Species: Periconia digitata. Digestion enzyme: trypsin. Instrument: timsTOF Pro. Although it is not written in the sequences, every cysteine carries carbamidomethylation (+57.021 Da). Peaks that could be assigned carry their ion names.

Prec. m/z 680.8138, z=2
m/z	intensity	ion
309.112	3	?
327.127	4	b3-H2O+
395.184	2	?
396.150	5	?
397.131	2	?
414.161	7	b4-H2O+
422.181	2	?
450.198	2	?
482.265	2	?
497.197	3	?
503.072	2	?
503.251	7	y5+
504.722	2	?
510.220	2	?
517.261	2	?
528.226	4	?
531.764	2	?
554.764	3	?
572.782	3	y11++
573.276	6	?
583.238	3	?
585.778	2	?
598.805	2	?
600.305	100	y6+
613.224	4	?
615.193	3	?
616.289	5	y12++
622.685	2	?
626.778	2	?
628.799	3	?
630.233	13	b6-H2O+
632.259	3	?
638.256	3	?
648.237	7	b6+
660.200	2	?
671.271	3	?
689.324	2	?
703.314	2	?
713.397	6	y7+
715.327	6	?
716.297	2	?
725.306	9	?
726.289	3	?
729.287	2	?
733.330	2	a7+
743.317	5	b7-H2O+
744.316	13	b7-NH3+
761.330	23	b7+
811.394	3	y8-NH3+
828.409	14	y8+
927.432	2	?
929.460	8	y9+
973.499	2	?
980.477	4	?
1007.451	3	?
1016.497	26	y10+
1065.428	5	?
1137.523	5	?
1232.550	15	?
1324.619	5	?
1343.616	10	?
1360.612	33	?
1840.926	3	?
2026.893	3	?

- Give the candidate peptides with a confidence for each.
  ESQSTDLPPSSGR 0.99

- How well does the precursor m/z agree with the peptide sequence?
  Error -10.0 ppm vs. calculated m/z 680.8206.

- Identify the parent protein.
  Uncharacterized protein (PDIGIT_LOCUS5187, A0A9W4U9J2), residues 71 to 83.

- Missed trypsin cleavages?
  Zero missed sites.